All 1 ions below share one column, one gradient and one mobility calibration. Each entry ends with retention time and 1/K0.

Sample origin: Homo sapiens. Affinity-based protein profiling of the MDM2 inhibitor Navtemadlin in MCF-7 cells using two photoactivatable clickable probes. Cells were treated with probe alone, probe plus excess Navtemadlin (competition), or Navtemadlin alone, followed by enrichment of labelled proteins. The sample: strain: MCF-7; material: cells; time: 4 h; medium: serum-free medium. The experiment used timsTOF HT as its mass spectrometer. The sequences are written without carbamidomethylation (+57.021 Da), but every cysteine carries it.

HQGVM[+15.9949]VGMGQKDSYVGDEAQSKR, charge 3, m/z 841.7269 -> 1/K0 1.058, RT 5.8 min